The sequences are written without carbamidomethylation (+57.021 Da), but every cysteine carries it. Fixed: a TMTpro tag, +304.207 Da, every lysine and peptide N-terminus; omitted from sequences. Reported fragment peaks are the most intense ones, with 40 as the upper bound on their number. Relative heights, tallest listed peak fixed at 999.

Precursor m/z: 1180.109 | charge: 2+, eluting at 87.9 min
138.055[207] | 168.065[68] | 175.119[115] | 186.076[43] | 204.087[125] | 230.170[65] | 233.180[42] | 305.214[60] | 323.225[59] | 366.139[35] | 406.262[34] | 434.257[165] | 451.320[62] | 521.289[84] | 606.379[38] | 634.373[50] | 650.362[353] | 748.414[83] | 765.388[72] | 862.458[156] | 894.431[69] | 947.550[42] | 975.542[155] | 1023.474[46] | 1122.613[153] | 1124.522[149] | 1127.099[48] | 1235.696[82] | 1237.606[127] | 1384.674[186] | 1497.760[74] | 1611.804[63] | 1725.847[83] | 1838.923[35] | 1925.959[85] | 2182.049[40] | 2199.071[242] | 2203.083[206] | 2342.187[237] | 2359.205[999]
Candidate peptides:
1. ESLNNLFITEEDYQALR | almost certain, 99%
Elemental formula: C98[13C]7H164N24[15N]2O35; Theoretical neutral mass: 2358.2028 Da; Explained intensity: 71%; Backbone bonds with an ion: 13 of 16; Protein match: Clathrin heavy chain 1 (Cltc, P11442); Precursor neutral mass: 2358.203 Da; Stretches of unproven order: Y13-L16
Marked peaks: 175.119 y1+, 305.214 cleaved tag, 406.262 a1+, 434.257 b1+, 521.289 b2+, 606.379 a3+, 634.373 b3+, 650.362 y5+, 748.414 b4+, 765.388 y6+, 862.458 b5+, 894.431 y7+, 947.550 a6+, 975.542 b6+, 1023.474 y8+, 1122.613 b7+, 1124.522 y9+, 1235.696 b8+, 1237.606 y10+, 1384.674 y11+, 1497.760 y12+, 1611.804 y13+, 1725.847 y14+, 1838.923 y15+, 1925.959 y16+, 2359.205 precursor+

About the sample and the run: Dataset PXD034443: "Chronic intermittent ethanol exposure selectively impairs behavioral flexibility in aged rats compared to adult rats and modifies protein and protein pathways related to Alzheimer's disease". Sample source (organism): Rattus norvegicus. Sample conditions: material: hippocampus; time: aged (70 weeks old at start); tmt mix: ethanol gavage and water gavage rats; fraction: 21. The digestion used trypsin. Measured on Q Exactive HF.